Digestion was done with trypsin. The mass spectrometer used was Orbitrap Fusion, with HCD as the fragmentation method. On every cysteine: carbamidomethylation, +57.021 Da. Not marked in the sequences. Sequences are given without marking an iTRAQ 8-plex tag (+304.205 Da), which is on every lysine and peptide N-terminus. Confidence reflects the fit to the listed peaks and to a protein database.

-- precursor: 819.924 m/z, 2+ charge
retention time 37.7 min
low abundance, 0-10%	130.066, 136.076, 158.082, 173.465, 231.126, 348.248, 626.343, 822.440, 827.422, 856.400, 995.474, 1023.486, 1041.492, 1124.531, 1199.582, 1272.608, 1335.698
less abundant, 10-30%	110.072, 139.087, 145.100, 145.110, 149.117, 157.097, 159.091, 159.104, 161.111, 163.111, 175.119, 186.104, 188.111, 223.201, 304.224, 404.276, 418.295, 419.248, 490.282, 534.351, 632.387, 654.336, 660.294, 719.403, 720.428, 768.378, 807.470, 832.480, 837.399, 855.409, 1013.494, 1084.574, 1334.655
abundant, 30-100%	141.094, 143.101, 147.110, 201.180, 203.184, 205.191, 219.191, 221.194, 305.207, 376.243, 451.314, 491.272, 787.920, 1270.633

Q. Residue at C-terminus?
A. It is lysine (K).

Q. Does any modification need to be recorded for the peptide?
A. Yes - oxidation on M7.

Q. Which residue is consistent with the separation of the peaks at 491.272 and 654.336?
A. Observed 163.064, residue mass 163.063, matched to tyrosine (Y).

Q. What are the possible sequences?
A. ADYNSWM(+15.99)K
Est. probability: 99%
Close rivals: none close

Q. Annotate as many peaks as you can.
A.
  451.314 y1+
  376.243 b1+
  491.272 b2+
  654.336 b3+
  768.378 b4+
  855.409 b5+
  1041.492 b6+
  534.351 y2-CH4SO+
  720.428 y3-CH4SO+
  837.399 b5-H2O+
  1023.486 b6-H2O+
  348.248 a1+
  626.343 a3+
  1013.494 a6+
  787.920 prec-CH4SO++
  136.076 immonium Y
  159.091 immonium W

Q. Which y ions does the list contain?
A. y1.

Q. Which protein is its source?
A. Nebulin isoform 3 (A0A481BBQ7), residues 921 to 928; number of other genes with the same peptide: 21.